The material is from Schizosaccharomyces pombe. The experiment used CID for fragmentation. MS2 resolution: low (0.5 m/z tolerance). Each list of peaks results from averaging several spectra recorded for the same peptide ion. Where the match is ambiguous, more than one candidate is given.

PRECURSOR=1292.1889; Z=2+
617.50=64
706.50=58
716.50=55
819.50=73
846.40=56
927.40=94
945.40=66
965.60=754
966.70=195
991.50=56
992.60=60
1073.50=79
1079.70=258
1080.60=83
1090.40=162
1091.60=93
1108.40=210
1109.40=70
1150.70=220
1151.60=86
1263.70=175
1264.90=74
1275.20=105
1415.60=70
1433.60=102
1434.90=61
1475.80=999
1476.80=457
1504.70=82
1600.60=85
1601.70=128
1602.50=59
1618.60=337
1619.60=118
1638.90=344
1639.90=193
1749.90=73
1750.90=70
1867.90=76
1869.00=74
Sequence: VPDEFQTQYPDIANPPTLILALK
Reliability: fairly confident
PTMs: none
Calculated mass: 2582.3632 Da
Matched intensity: 89%
Bond coverage: 7 of 22
From protein: Probable mannosyl-oligosaccharide glucosidase (SPAC6G10.09, O14255)
Protein positions: 459-481
Organism: Schizosaccharomyces pombe
Annotated peaks: 1475.80 is y14, 965.60 is y9, 1476.80 is y14 iso1, 1638.90 is y15, 1618.60 is b14, 1079.70 is y10, 1150.70 is y11, 1108.40 is b9, 966.70 is y9 iso1, 1639.90 is y15 iso1, 1263.70 is y12, 1090.40 is b9-H2O, 1601.70 is b14-NH3, 1619.60 is b14 iso1, 1433.60 is b12, 927.40 is b8-H2O, 1091.60 is b9-H2O iso1, 1151.60 is y11 iso1, 1600.60 is b14-H2O, 1080.60 is y10 iso1, 1504.70 is b13, 1867.90 is y17, 1869.00 is y17 iso1, 1749.90 is y16-NH3, 1109.40 is b9 iso1, 1750.90 is y16-NH3 iso1, 1415.60 is b12-H2O, 945.40 is b8, 1602.50 is b14-NH3 iso1